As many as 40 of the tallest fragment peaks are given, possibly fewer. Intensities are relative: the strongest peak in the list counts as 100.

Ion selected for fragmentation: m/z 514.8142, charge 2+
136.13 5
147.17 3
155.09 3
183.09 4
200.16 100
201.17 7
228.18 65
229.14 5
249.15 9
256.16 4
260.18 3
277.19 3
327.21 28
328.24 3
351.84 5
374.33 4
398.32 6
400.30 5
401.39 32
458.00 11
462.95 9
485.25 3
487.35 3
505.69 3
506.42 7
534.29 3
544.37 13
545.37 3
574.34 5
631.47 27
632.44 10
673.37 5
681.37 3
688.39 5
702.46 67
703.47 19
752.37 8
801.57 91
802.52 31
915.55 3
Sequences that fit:
1) NIVASGIARK, very strong, 99%
Mods: none
Explained intensity: 84%
Backbone bonds with an ion: 8 of 9
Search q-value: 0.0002
Protein match: S-adenosylmethionine synthase (metK, B8I4C1)
Protein positions: 296-305
Organism: Ruminiclostridium cellulolyticum
Fragment assignments: 147.17: y(1) | 200.16: a(2) | 228.18: b(2) | 327.21: b(3) | 351.84: y(7)²⁺ | 374.33: y(3) | 398.32: b(4) | 401.39: y(8)²⁺ | 458.00: y(9)²⁺ | 485.25: b(5) | 487.35: y(4) | 544.37: y(5) | 545.37: y(5) isotope | 631.47: y(6) | 632.44: y(6) isotope | 702.46: y(7) | 703.47: y(7) isotope | 801.57: y(8) | 802.52: y(8) isotope

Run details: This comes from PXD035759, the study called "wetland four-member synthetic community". Sample details: organism: Ruminiclostridium cellulolyticum + Desulfovibrio vulgaris + Methanospirillum hungatei + Methanosaeta concilii; strain: H10 + Hildenborough + JF-1 + GP6; material: cells (quad-culture cell pellet); medium: modified VM medium with 10 g/L cellulose. The sample was digested using trypsin. The spectra come from LTQ Orbitrap Elite, and fragmentation was by HCD. Fragment masses are of low resolution, good to about 0.5 m/z.